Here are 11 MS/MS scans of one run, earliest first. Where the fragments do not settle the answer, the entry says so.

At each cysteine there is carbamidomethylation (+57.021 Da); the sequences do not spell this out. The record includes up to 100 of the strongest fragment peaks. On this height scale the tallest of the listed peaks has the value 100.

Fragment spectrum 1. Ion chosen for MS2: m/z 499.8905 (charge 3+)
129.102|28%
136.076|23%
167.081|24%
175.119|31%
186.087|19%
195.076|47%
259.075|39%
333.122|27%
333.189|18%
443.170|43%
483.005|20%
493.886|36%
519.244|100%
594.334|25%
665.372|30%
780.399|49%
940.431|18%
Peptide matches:
- QM[Oxidation]GQPCDAYQKR, probability 0.99
Identified fragments:
* 519.244 = y8²⁺
* 780.399 = y6
* 443.170 = b4-H2O
* 259.075 = b2-NH3
* 493.886 = precursor-H2O³⁺
* 175.119 = y1
* 665.372 = y5
* 333.122 = b3
* 594.334 = y4
* 136.076 = imm Y
* 186.087 = int GQ
* 940.431 = y7
* 333.189 = y5²⁺

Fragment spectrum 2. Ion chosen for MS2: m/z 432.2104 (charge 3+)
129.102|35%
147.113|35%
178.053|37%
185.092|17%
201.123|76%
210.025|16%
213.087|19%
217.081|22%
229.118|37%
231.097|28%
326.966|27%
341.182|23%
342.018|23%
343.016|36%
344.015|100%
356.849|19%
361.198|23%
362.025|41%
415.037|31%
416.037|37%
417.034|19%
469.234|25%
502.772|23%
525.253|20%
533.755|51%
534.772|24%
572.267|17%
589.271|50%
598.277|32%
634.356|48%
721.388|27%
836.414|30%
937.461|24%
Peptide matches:
- VEETDSPDKFK, probability 0.99
Identified fragments:
* 201.123 = a2
* 533.755 = y9²⁺
* 589.271 = y10-H2O²⁺
* 634.356 = y5
* 229.118 = b2
* 147.113 = y1
* 129.102 = y1-H2O
* 598.277 = y10²⁺
* 836.414 = y7
* 231.097 = int ET
* 721.388 = y6
* 469.234 = y8²⁺
* 937.461 = y8
* 341.182 = int PDK
* 361.198 = y6²⁺
* 217.081 = int TD
* 213.087 = int PD
* 185.092 = int SP

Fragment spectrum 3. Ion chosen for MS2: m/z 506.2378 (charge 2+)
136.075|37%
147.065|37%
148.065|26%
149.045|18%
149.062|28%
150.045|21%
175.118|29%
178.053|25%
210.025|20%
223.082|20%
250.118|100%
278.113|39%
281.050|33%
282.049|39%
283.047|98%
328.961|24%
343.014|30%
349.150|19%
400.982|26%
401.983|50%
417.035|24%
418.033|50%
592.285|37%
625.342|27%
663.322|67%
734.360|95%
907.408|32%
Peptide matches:
- NYAAGSLCR, probability 0.98
Identified fragments:
* 250.118 = a2
* 734.360 = y7
* 663.322 = y6
* 278.113 = b2
* 592.285 = y5
* 136.075 = imm Y
* 175.118 = y1
* 349.150 = b3

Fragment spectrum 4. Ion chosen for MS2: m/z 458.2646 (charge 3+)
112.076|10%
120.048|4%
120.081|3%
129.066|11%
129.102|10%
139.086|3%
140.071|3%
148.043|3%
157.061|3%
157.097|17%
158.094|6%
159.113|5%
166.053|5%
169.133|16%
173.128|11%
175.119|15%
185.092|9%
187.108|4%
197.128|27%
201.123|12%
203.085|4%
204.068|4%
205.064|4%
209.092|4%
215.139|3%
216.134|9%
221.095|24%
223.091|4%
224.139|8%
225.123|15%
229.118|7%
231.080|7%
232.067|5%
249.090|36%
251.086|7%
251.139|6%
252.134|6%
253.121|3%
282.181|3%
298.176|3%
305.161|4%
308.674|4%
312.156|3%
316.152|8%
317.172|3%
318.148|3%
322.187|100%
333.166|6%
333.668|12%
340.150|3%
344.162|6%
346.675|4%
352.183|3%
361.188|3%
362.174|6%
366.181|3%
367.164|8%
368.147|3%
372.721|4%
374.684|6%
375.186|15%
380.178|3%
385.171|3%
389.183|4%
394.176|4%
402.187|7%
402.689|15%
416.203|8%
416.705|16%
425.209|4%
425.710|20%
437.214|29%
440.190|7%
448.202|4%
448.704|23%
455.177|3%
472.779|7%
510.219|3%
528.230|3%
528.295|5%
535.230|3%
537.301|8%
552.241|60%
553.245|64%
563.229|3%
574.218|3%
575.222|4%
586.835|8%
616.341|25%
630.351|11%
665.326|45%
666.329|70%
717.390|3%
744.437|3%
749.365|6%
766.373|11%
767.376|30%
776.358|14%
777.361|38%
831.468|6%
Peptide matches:
- LSVELSKPTATAR, probability 0.90
Identified fragments:
* 616.341 = y6
* 175.119 = y1
* 201.123 = b2
* 173.128 = a2
* 630.351 = y12²⁺
* 537.301 = y10²⁺
* 586.835 = y11²⁺
* 472.779 = y9²⁺
* 158.094 = y1-NH3
* 831.468 = y8
* 528.295 = y10-H2O²⁺
* 372.721 = y7²⁺
* 308.674 = y6²⁺
* 282.181 = b3-H2O
* 744.437 = y7

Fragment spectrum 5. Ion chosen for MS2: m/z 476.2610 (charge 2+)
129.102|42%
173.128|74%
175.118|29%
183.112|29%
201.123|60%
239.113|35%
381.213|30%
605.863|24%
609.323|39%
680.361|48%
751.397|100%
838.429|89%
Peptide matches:
- LSAADLAYK, probability 0.99
Identified fragments:
* 751.397 = y7
* 838.429 = y8
* 173.128 = a2
* 201.123 = b2
* 680.361 = y6
* 129.102 = y1-H2O
* 609.323 = y5
* 381.213 = y3
* 183.112 = b2-H2O

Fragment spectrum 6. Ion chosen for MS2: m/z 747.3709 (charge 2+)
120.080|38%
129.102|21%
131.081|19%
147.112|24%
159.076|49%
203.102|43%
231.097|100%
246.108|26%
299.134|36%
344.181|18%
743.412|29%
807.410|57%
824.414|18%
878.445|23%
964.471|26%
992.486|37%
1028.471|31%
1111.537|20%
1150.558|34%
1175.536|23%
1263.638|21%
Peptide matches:
- TELSANAPTM[Oxidation]IAMK, probability 0.55
- TELSANAPTMIAM[Oxidation]K, probability 0.35
The doubt is over which residue is modified.
Identified fragments, assuming the first:
* 231.097 = b2
* 807.410 = y7
* 159.076 = int SA
* 203.102 = a2
* 992.486 = y9
* 1150.558 = y11
* 743.412 = y7-CH4SO
* 147.112 = y1
* 878.445 = y8
* 129.102 = y1-H2O
* 1263.638 = y12
* 131.081 = int SA-CO
* 344.181 = b3

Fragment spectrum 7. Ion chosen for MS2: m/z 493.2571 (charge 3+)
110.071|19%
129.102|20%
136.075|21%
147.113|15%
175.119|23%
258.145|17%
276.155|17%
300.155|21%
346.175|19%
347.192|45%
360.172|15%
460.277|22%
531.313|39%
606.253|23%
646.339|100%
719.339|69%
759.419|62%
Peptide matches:
- M[Oxidation]NKSELIDAIAEK, probability 0.99
Identified fragments:
* 646.339 = y6
* 719.339 = b6
* 759.419 = y7
* 347.192 = y3
* 531.313 = y5
* 606.253 = b5
* 460.277 = y4
* 300.155 = int IDA
* 129.102 = y1-H2O
* 258.145 = y2-H2O
* 276.155 = y2
* 147.113 = y1
* 360.172 = b6²⁺

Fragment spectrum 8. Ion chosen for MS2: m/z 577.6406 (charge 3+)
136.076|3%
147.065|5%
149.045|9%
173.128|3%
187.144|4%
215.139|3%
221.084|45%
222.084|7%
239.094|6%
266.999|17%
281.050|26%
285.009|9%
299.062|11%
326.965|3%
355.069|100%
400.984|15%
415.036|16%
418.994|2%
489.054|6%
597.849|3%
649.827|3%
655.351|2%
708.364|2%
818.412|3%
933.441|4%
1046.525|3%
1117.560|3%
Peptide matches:
- ITTVQAAIDYVNSHKA, probability 0.90
Identified fragments:
* 933.441 = y8
* 187.144 = a2
* 215.139 = b2
* 818.412 = y7
* 1046.525 = y9
* 1117.560 = y10
* 649.827 = y12-H2O²⁺
* 136.076 = imm Y
* 655.351 = y6
* 708.364 = y13²⁺

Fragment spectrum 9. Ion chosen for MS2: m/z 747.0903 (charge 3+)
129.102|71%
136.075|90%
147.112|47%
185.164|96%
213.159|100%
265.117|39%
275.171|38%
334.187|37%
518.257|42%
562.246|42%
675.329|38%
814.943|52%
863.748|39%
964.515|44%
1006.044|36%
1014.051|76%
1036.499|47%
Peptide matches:
- VLVDALGLKEDKGLLLGDDQK, probability 0.90
Identified fragments:
* 213.159 = b2
* 185.164 = a2
* 1014.051 = y19²⁺
* 129.102 = y1-H2O
* 814.943 = y15²⁺
* 147.112 = y1
* 964.515 = y18²⁺
* 562.246 = y5
* 275.171 = y2
* 675.329 = y6

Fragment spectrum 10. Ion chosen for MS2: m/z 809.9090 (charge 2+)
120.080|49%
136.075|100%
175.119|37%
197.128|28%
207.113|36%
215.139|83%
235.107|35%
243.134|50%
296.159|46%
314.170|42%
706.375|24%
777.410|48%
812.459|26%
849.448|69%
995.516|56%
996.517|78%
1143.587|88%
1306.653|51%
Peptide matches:
- EIAYFFAATEVTTR, probability 0.90
Identified fragments:
* 136.075 = imm Y
* 215.139 = a2
* 995.516 = y9
* 243.134 = b2
* 120.080 = imm F
* 777.410 = y7
* 296.159 = b3-H2O
* 314.170 = b3
* 175.119 = y1
* 207.113 = int AY-CO
* 235.107 = int AY
* 706.375 = y6

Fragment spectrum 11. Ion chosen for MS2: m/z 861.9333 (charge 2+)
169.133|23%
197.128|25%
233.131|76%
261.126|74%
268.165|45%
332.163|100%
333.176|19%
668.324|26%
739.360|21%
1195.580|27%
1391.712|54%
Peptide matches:
- M[Oxidation]IAPVLDDIAATYEGK, probability 0.90
Identified fragments:
* 332.163 = b3
* 233.131 = a2
* 261.126 = b2
* 1391.712 = y13
* 268.165 = b3-CH4SO
* 1195.580 = y11
* 668.324 = y6
* 197.128 = b2-CH4SO
* 739.360 = y7
* 333.176 = y3

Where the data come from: Sample details: material: biological traces on historical clothing; extract: SDS-PAGE single band, trypsin digest. Digestion was done with trypsin. The spectra were recorded on Orbitrap Astral.